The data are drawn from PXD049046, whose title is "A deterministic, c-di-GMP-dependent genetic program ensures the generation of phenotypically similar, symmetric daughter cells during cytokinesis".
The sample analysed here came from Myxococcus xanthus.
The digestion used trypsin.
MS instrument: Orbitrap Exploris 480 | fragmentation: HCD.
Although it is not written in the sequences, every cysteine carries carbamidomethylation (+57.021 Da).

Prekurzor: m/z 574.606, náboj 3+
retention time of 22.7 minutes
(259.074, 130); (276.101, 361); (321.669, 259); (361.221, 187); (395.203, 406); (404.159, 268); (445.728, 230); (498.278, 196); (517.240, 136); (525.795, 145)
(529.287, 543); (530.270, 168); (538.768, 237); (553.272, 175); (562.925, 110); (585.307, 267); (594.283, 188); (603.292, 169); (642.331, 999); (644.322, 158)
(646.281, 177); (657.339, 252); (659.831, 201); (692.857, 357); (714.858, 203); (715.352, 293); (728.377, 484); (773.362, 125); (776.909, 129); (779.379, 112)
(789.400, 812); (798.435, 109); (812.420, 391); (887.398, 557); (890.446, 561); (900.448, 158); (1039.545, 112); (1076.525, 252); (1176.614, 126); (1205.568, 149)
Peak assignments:
259.074: b2-NH3
276.101: b2
321.669: y6^2
361.221: y3
395.203: y7^2
404.159: b3
445.728: y8^2
498.278: y4
517.240: b4
538.768: y9^2
553.272: precursor-CH4SO^3
585.307: y5
594.283: y10-H2O^2
603.292: y10^2
642.331: y6
646.281: b5
659.831: y11^2
714.858: y12-H2O^2
715.352: y12-NH3^2
779.379: y13-NH3^2
789.400: y7
890.446: y8
1076.525: y9
1205.568: y10
Potential peptides:
1) M(ox)QQLEWTFGSHSVR 99%
Monoisotopic mass: 1720.7991 Da
Backbone bonds with an ion: 10 of 13
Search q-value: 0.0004
Protein match: STAS/SEC14 domain-containing protein (HNV28_30785, A0A7Y4INQ7)
Taxon: Myxococcus xanthus
Termini: one end was not made by the enzyme